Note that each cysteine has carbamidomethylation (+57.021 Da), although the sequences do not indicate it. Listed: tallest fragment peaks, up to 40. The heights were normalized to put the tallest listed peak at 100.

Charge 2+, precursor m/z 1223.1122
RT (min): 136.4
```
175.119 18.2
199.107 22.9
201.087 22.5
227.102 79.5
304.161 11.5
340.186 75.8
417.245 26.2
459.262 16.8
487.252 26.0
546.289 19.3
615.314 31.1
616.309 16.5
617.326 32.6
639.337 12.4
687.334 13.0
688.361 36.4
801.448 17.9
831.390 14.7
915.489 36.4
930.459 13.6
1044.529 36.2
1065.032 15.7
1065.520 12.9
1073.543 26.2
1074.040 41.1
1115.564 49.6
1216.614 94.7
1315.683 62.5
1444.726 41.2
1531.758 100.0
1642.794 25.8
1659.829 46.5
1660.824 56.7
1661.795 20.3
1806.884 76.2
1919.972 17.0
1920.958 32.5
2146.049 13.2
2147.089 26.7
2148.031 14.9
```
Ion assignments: {"y1": 175.119, "y2": 304.161, "y3": 417.245, "y4": 546.289, "y5": 617.326, "y6": 688.361, "y7": 801.448, "y8": 915.489, "y9": 1044.529, "y10": 1115.564, "y11": 1216.614, "y12": 1315.683, "y13": 1444.726, "y14": 1531.758, "y15": 1659.829, "y16": 1806.884, "y17": 1919.972, "y19": 2146.049, "y19^2+": 1073.543, "b2": 201.087, "b6": 639.337, "y15-NH3": 1642.794, "y19-NH3^2+": 1065.032, "int. PE-CO": 199.107, "int. PE": 227.102, "int. PEL": 340.186, "int. PELF": 487.252, "int. PELFQ": 615.314, "y19^2+ iso1": 1074.040, "y15 iso1": 1660.824}
Suggested sequence: EAVPELFQSEVTAENLAAELER
Match probability: 0.99
Could also be: none
Modified residues: none
Share of listed intensity explained: 87%
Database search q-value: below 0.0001
From protein: Lipid-A-disaccharide synthase (B9G79_11350, A0A1Z3N9H0)
Taxon: Bdellovibrio bacteriovorus
Order not fixed by the main ion series: E1-A2, P4-E5

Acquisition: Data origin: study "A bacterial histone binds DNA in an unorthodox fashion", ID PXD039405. The sample: organism: Bdellovibrio bacteriovorus; material: cells; extract: whole cell extract; method: Q Exactive, HCD, 120 min gradient. The proteins had been digested by trypsin. Ions fragmented via HCD.